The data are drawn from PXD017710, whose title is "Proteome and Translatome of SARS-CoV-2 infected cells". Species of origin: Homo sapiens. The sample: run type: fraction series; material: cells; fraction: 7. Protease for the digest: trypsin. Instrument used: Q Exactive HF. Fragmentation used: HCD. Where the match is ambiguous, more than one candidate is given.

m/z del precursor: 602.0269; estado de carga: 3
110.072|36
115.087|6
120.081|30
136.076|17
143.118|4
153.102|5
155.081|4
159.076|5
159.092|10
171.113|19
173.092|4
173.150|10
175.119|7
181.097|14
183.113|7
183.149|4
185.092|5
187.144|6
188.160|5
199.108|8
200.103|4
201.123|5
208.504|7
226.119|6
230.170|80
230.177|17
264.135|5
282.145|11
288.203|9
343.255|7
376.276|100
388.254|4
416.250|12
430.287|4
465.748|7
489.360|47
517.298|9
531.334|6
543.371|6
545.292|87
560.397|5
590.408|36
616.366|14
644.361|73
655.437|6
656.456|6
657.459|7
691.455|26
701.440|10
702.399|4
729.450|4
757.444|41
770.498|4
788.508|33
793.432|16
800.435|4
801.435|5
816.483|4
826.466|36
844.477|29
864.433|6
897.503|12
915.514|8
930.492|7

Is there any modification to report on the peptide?
Yes, a TMT 6/10/11-plex tag on the N-terminus and a TMT 6/10/11-plex tag on K12.

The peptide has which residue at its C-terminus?
Lysine, symbol K.

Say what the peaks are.
| m/z | ion |
|---|---|
| 376.276 | y1 +K[TMT6plex] |
| 489.360 | y2 +I |
| 590.408 | y3 +T |
| 691.455 | y4 +T |
| 788.508 | y5 +P |
| 416.250 | b1 +[TMT6plex]-W |
| 545.292 | b2 +E |
| 644.361 | b3 +V |
| 757.444 | b4 +L |
| 844.477 | b5 +S |
| 915.514 | b6 +A |
| 770.498 | y5-H2O |
| 826.466 | b5-H2O |
| 897.503 | b6-H2O |
| 388.254 | a1 |
| 517.298 | a2 |
| 616.366 | a3 |
| 729.450 | a4 |
| 816.483 | a5 |
| 155.081 | AT-H2O internal |
| 159.076 | SA internal |
| 171.113 | TP-CO internal |
| 173.092 | AT internal |
| 181.097 | TP-H2O internal |
| 183.113 | LS-H2O internal |
| 199.108 | TP internal |
| 201.123 | LS internal |
| 159.092 | imm(W) |
| 230.170 | tag ion |

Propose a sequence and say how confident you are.
[TMT6plex]-WEVLSATPTTIK[TMT6plex]
Confidence: 0.99
Other candidates: none close

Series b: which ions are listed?
b1, b2, b3, b4, b5 and b6.

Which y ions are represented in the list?
y1, y2, y3, y4 and y5.

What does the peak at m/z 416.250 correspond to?
m/z 416.250 corresponds to b1, i.e. the first residue (W), charge 1+.